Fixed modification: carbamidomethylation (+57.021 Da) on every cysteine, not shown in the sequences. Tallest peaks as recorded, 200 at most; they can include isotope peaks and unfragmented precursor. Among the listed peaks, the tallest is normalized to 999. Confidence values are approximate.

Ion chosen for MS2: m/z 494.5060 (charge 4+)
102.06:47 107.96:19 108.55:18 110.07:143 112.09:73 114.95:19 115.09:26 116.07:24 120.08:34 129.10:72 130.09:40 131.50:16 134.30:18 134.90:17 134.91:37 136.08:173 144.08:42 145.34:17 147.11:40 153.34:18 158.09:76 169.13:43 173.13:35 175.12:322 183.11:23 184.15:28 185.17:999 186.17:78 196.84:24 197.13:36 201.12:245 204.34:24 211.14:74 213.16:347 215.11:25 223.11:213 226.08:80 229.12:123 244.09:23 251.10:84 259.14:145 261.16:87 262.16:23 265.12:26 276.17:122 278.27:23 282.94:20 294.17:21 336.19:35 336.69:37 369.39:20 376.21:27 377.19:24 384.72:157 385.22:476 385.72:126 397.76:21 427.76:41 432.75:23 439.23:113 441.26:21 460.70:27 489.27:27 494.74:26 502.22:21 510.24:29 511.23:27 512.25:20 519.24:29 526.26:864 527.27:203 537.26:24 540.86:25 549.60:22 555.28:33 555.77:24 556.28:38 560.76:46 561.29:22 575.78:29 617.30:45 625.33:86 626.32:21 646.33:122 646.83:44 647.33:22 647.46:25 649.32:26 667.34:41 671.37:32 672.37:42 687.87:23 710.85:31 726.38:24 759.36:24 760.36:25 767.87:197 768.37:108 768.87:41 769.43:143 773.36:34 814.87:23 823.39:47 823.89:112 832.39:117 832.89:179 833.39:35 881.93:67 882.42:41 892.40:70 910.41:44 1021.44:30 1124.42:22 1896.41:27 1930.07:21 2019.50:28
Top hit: VLVENEHRGSQTVSYTR (confident, 99%)
Modified residues: none
Precursor mass error: +1.5 ppm
Explained intensity: 67%
Backbone bonds with an ion: 13 of 16
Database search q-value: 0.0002
Taxon: Mus musculus
Residues whose order the peaks leave open: V1-L2, H7-R8, G9-S10
Labelled peaks:
102.06,immonium E
110.07,immonium H
112.09,immonium R-17
136.08,immonium Y
158.09,y1-17
173.13,internal TV-28
175.12,y1
183.11,internal TV-18
185.17,a2
186.17,a2 iso1
201.12,internal TV
213.16,b2
223.11,internal SY-28
226.08,internal EN-18
229.12,internal VE
244.09,internal EN
251.10,internal SY
259.14,y2-17
265.12,internal YT
276.17,y2
294.17,internal HR
439.23,y3
489.27,b8^2+
512.25,y13^3+
526.26,y4
527.27,y4 iso1
537.26,internal NEHR
561.29,b10^2+
625.33,y5
646.33,y11^2+
646.83,y11^2+ iso1
647.33,y11^2+ iso2
667.34,b6-17
710.85,y12^2+
726.38,y6
759.36,y13-17^2+
767.87,y13^2+
768.37,y13^2+ iso1
768.87,y13^2+ iso2
823.39,y14-18^2+
823.89,y14-17^2+
832.39,y14^2+
832.89,y14^2+ iso1
833.39,y14^2+ iso2
881.93,y15^2+
882.42,y15^2+ iso1

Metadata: The sample comes from Mus musculus. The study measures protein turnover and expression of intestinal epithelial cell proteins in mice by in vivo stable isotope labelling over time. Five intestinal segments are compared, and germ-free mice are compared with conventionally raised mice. Recorded for this sample: treatment: germ-free. The enzyme used for digestion was trypsin. The fragments were produced by HCD.